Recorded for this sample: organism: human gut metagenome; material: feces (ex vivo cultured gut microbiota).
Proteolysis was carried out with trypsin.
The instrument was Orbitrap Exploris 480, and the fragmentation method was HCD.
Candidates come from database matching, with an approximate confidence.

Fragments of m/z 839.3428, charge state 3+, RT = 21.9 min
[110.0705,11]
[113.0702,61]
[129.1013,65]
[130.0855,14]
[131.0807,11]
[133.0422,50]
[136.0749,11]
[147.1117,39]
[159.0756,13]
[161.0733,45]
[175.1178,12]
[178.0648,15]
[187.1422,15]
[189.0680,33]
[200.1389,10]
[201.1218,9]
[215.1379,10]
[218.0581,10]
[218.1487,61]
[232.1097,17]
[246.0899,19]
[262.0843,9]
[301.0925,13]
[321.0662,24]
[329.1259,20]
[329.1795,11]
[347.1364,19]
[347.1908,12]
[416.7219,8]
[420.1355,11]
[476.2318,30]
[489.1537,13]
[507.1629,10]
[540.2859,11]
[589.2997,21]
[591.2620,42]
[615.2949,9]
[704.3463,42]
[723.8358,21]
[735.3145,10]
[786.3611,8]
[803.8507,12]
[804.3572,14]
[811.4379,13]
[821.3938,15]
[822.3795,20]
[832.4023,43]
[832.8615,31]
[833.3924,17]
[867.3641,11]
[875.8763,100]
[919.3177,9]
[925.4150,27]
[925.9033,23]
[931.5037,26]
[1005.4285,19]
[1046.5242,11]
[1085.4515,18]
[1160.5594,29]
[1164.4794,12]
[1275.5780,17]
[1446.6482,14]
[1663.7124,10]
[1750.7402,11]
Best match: GMGTC(cam)C(cam)VSGC(cam)GNDNDVKIDEEAK, high, 99%
Modifications: carbamidomethylation on C5, carbamidomethylation on C6 and carbamidomethylation on C10
Precursor mass error: -0.7 ppm
Explained intensity: 70%
Bonds covered: 19 of 22
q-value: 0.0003
Measured neutral mass: 2515.007 Da
Stretches of unproven order: G1-M2, G11-D13
Marked peaks:
[110.0705,11] none
[113.0702,61] none
[129.1013,65] y1-H2O
[130.0855,14] y1-NH3
[131.0807,11] internal GT-CO
[133.0422,50] immonium C(cam)
[136.0749,11] none
[147.1117,39] y1
[159.0756,13] internal GT
[161.0733,45] a2
[175.1178,12] none
[178.0648,15] none
[187.1422,15] none
[189.0680,33] b2
[200.1389,10] y2-H2O
[201.1218,9] y2-NH3
[215.1379,10] none
[218.0581,10] internal GC(cam)
[218.1487,61] y2
[232.1097,17] none
[246.0899,19] b3
[262.0843,9] internal TC(cam)
[301.0925,13] none
[321.0662,24] internal C(cam)C(cam)
[329.1259,20] b4-H2O
[329.1795,11] y3-H2O
[347.1364,19] b4
[347.1908,12] y3
[416.7219,8] y7^2+
[420.1355,11] internal C(cam)C(cam)V
[476.2318,30] y4
[489.1537,13] b5-H2O
[507.1629,10] b5
[540.2859,11] none
[589.2997,21] none
[591.2620,42] y5
[615.2949,9] none
[704.3463,42] y6
[723.8358,21] y13^2+
[735.3145,10] none
[786.3611,8] none
[803.8507,12] y14^2+
[804.3572,14] y14^2+ isotope
[811.4379,13] none
[821.3938,15] none
[822.3795,20] none
[832.4023,43] none
[832.8615,31] none
[833.3924,17] none
[867.3641,11] y16-NH3^2+
[875.8763,100] y16^2+
[919.3177,9] none
[925.4150,27] y17^2+
[925.9033,23] none
[931.5037,26] y8
[1005.4285,19] y18^2+
[1046.5242,11] y9
[1085.4515,18] y19^2+
[1160.5594,29] y10
[1164.4794,12] y21^2+
[1275.5780,17] none
[1446.6482,14] y13
[1663.7124,10] y15
[1750.7402,11] y16